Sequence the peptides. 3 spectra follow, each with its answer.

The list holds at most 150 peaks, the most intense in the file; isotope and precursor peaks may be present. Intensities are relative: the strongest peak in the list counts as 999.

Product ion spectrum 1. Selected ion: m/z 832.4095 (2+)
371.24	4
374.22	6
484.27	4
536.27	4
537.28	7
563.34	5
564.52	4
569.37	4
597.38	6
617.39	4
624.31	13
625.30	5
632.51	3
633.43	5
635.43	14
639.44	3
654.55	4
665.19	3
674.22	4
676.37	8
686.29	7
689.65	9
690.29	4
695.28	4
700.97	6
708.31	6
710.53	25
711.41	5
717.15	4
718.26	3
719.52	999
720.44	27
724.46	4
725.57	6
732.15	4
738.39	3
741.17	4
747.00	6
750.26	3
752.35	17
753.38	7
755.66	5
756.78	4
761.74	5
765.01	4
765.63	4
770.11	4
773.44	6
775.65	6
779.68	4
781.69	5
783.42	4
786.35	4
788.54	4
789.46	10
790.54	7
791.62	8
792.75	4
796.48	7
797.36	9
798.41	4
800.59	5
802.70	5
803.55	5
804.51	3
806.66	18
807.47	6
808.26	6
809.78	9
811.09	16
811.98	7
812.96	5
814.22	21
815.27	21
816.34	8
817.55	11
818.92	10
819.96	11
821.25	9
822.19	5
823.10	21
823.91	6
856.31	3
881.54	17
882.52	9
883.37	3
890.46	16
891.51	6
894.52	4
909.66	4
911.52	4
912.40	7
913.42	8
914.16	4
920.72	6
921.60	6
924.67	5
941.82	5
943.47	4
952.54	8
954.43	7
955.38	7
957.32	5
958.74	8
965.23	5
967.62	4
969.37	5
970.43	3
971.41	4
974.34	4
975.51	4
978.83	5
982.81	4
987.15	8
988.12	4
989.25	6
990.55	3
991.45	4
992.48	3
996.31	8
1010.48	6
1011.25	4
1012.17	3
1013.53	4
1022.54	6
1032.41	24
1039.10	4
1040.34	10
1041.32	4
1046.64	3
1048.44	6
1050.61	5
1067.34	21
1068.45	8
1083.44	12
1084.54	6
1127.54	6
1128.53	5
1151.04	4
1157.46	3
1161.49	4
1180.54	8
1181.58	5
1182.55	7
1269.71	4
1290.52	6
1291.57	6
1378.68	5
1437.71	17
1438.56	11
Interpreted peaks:
y13++: 719.52
y13-H2O++: 710.53
y10: 1067.34
y10 isotope: 1068.45
Assignment: LIPC(cam)LGEEGASYAQR
Certainty: very likely
Formula: C71H114N20O24S | Precursor error: +0.5 ppm | Matched intensity: 52% | Protein's organism: Magallana gigas

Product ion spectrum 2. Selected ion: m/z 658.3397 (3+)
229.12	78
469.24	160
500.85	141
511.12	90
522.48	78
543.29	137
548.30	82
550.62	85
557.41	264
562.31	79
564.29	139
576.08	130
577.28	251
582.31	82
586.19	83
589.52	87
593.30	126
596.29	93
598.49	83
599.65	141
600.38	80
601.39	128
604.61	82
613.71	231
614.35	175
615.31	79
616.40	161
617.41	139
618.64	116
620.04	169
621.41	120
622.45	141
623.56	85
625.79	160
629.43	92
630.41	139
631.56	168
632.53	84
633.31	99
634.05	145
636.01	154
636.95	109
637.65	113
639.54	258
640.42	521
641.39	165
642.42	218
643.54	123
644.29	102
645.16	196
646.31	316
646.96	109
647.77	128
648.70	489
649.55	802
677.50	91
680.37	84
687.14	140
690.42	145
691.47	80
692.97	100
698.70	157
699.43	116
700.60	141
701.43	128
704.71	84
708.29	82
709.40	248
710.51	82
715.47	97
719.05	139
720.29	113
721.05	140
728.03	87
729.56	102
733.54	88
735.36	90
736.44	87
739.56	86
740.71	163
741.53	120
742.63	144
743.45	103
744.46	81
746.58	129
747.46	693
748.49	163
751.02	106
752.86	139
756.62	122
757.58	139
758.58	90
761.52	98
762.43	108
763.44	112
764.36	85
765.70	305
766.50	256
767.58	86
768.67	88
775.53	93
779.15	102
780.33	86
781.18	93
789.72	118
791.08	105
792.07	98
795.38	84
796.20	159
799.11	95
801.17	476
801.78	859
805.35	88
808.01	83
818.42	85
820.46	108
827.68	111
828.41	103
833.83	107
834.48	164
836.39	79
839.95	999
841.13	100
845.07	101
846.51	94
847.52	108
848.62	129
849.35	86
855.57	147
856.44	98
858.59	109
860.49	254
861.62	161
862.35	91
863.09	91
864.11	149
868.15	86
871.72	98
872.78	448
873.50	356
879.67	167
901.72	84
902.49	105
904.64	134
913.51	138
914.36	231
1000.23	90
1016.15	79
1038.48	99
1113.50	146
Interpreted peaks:
y7 or b14++: 747.46
y16++: 872.78
b10++: 557.41
y8: 860.49
y5: 577.28
y8 isotope: 861.62
b10: 1113.50
y6: 690.42
b9++: 500.85
y13++: 677.50
y6 isotope: 691.47
b2: 229.12
Assignment: VEM(ox)EDAHTAILGLPYGLK
Certainty: near certain
Formula: C88H141N21O28S | Precursor error: -0.1 ppm | Matched intensity: 12%

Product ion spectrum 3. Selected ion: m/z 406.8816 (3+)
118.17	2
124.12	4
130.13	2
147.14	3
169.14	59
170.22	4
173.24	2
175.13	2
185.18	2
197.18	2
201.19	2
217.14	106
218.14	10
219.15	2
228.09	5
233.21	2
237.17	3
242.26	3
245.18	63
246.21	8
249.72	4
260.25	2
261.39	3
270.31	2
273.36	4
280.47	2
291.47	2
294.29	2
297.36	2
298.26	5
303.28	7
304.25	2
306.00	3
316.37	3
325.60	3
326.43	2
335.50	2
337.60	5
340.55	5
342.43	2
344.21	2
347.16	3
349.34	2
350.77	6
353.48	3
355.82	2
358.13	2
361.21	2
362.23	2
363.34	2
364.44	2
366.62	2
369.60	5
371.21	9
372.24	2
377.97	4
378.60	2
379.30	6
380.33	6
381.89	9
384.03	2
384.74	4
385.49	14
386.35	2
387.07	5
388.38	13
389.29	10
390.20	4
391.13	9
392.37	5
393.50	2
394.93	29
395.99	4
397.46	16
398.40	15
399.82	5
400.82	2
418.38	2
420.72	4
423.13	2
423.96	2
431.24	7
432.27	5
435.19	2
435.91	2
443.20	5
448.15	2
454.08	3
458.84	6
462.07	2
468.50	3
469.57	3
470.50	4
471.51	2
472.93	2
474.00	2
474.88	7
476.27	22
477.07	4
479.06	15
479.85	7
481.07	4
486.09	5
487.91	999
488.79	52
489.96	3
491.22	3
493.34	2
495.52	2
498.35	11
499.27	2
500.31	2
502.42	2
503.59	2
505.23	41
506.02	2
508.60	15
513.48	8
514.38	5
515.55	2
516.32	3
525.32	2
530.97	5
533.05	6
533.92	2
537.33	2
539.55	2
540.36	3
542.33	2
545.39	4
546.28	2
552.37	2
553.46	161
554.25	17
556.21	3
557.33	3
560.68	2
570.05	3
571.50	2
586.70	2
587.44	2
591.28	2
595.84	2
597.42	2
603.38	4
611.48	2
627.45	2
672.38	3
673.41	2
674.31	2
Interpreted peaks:
y7++: 487.91
y8++: 553.46
a2: 217.14
b2: 245.18
y6++: 394.93
Assignment: IMWDKIEQR
Certainty: very likely
Formula: C54H87N15O15S | Precursor error: +0.2 ppm | Matched intensity: 65%

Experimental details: Species sampled: Magallana gigas. Digestion: trypsin. Fragments were measured at unit resolution, so match them within 0.5 m/z.